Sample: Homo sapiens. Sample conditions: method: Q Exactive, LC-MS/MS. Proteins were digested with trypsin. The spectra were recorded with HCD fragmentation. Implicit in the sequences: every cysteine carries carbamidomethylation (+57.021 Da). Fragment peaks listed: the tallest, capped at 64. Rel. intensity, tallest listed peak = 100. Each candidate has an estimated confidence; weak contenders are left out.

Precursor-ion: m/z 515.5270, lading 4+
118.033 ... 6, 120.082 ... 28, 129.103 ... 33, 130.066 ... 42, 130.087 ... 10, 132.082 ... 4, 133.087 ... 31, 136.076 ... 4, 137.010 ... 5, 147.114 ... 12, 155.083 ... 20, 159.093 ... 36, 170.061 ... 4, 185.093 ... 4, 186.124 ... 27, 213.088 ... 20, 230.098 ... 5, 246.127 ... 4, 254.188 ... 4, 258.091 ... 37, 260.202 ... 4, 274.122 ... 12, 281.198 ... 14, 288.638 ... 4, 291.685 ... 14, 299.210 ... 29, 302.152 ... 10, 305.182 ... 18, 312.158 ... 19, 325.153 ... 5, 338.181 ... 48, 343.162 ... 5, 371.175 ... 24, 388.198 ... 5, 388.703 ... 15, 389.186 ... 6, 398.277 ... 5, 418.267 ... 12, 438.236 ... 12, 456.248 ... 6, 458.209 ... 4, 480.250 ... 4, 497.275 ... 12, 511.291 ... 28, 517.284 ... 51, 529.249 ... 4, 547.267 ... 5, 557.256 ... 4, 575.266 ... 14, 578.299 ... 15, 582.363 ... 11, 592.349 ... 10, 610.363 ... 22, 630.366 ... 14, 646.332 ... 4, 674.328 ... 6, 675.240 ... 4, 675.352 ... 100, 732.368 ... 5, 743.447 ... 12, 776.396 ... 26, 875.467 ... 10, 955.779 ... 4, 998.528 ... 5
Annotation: 120.082 [imm(F)], 129.103 [y1-H2O], 130.087 [y1-NH3], 147.114 [y1], 155.083 [int PG], 159.093 [imm(W)], 185.093 [int PD-CO], 186.124 [b2], 213.088 [int PD], 230.098 [int PC-CO], 246.127 [int SW-CO], 258.091 [int PC], 274.122 [int SW], 281.198 [b3-H2O], 299.210 [b3], 302.152 [int PGF], 305.182 [y3], 312.158 [int PDV], 338.181 [y6^2], 371.175 [int PCI], 388.703 [y7^2], 389.186 [int PGFS], 418.267 [y4], 438.236 [y8^2], 456.248 [b9^2], 458.209 [int VTPC], 511.291 [b5], 529.249 [int PCISA], 575.266 [int PGFSW], 578.299 [y5], 582.363 [a6], 592.349 [b6-H2O], 610.363 [b6], 674.328 [int PGFSWV], 675.352 [y6], 776.396 [y7], 875.467 [y8], 998.528 [b10]
Possible peptides: {"GKIPDVPGFSWVTPCISAK": "99%"}
Precursor error: +8.8 ppm | Protein: Arginase-1 (ARG1, P05089) | Residues: 154-172 | Species: Homo sapiens | Residues the ladder does not order: G1-K2, P4-D5, P7-F9, S17-A18